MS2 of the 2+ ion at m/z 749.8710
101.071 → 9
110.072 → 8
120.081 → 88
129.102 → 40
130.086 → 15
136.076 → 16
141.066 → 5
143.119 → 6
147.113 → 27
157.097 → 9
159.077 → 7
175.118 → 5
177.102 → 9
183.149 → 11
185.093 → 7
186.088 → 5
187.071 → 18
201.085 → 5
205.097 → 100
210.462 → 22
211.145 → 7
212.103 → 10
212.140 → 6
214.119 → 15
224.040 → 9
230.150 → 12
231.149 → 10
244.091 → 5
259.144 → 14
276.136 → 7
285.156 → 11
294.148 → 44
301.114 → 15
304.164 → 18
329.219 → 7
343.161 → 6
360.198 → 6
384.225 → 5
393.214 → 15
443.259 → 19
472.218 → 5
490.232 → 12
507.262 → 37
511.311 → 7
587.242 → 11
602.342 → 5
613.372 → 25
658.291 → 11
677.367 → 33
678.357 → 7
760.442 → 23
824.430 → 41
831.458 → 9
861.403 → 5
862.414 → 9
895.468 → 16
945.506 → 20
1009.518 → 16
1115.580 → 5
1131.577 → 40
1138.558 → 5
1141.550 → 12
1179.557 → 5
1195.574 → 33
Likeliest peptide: FGVGENAFGINVM[Oxidation]K (confident)
PTMs: oxidation on M13; Formula: C67H103N17O20S; Calculated monoisotopic mass: 1497.7286 Da; Error: -0.8 ppm; Explained intensity: 75%; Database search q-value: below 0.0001; Source protein: Chemotaxis protein CheV (cheV, P37599); Residues: 22-35; Species: Bacillus subtilis; Measured neutral mass: 1497.727 Da; Residues whose order the peaks leave open: F1-G2, G9-I10
Identified fragments: 147.113 y(1), 294.148 y(2), 393.214 y(3), 507.262 y(4), 677.367 y(6), 824.430 y(7), 895.468 y(8), 1009.518 y(9), 1138.558 y(10), 1195.574 y(11), 205.097 b(2), 304.164 b(3), 490.232 b(5), 129.102 y(1)-H2O, 130.086 y(1)-NH3, 230.150 y(2)-CH4SO, 276.136 y(2)-H2O, 329.219 y(3)-CH4SO, 443.259 y(4)-CH4SO, 613.372 y(6)-CH4SO, 1131.577 y(11)-CH4SO, 472.218 b(5)-H2O, 587.242 b(6)-NH3, 658.291 b(7)-NH3, 861.403 b(9)-H2O, 177.102 a(2), 157.097 internal-GV, 159.077 internal-GE-CO, 186.088 internal-NA, 187.071 internal-GE, 214.119 internal-NV, 244.091 internal-EN, 285.156 internal-GIN, 301.114 internal-GEN, 343.161 internal-GVGE, 384.225 internal-GINV, 120.081 imm. F

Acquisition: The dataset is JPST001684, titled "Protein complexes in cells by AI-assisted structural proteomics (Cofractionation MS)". Sample source (organism): Bacillus subtilis subsp. subtilis str. 168. Sample conditions: strain: 168. Digestion enzyme: trypsin. The instrument used was Q Exactive.